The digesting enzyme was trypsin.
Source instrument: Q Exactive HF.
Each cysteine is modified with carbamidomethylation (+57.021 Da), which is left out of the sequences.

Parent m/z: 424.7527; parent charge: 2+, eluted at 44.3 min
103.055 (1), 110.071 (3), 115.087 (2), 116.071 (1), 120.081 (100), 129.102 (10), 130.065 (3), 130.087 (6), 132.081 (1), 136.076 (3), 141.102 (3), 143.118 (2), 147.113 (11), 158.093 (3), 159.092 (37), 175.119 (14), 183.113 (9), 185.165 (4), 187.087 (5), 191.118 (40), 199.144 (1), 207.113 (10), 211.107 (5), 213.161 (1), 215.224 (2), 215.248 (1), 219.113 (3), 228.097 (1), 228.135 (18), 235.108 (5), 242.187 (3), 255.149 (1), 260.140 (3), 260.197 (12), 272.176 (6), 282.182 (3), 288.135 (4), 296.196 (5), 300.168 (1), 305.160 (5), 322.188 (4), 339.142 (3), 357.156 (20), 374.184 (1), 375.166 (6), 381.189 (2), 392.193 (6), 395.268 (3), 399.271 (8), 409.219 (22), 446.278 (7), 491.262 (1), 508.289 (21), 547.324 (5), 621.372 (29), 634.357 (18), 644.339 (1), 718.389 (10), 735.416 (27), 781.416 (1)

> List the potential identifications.
INLVSFR [0.99]

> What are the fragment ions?
Imm-F 120.081; y1-NH3 158.093; y1 175.119; internal LV-CO 185.165; internal SF-CO 207.113; b2-NH3 211.107; internal LV 213.161; b2 228.135; internal SF 235.108; y2-NH3 305.160; y2 322.188; y3-NH3 392.193; y3 409.219; y4-NH3 491.262; y4 508.289; y5 621.372; y6-NH3 718.389; y6 735.416

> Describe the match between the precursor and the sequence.
With a calculated m/z of 424.7531, the error comes to -0.9 ppm.